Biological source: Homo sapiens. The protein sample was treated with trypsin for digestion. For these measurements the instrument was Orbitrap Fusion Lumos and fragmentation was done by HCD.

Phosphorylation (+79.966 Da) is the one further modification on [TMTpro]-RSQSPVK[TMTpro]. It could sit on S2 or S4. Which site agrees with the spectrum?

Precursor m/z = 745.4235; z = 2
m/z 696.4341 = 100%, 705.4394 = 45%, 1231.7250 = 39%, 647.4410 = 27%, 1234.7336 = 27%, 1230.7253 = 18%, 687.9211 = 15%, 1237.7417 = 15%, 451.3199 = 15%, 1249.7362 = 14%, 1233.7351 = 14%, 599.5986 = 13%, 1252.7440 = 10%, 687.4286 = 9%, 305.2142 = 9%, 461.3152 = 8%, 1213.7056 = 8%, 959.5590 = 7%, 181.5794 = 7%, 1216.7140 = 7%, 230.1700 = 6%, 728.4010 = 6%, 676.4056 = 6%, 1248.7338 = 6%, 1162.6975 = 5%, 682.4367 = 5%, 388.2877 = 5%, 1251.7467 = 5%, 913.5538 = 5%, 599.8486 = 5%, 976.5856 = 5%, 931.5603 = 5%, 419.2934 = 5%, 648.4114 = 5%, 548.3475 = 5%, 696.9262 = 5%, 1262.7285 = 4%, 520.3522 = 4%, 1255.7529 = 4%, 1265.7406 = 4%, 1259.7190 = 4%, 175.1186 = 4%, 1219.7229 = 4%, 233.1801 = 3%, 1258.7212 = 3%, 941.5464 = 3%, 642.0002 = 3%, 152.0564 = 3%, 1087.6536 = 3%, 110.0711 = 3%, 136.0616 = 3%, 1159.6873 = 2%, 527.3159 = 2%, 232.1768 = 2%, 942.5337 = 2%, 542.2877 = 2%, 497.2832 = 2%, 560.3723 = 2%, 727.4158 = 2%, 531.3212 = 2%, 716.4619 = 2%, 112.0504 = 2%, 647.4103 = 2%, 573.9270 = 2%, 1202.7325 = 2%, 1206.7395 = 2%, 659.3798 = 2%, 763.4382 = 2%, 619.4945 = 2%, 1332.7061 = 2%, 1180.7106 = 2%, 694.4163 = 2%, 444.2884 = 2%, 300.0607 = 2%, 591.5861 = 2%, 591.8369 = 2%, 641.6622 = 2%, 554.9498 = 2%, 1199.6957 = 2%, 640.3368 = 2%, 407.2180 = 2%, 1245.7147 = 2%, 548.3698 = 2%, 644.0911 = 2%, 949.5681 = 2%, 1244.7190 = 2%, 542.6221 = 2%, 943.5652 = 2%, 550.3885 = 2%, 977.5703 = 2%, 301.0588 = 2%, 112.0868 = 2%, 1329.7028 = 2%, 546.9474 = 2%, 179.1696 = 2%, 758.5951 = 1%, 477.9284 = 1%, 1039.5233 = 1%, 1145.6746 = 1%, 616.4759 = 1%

With the modification at S4, the peptide reads [TMTpro]-RSQS[Phospho]PVK[TMTpro]. A fit to b2 at 548.3475 and b3 at 676.4056 is obtained with S4 and not with S2.

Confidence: very high, 99%
Assigned peaks: {"y1 +K[TMTpro]": 451.3199, "y2 +V": 550.3885, "y3 +P": 647.4410, "b1 +[TMTpro]-R": 461.3152, "b2 +S": 548.3475, "b3 +Q": 676.4056, "b6 +S[Phospho]PV": 1039.5233, "y4-H3PO4": 716.4619, "y6-H3PO4": 931.5603, "b2-NH3": 531.3212, "b3-NH3": 659.3798, "b6-H3PO4": 941.5464, "a2": 520.3522, "a3": 648.4114, "precursor-H3PO4++": 696.4341, "immonium R-NH3": 112.0868, "tag ion": 305.2142}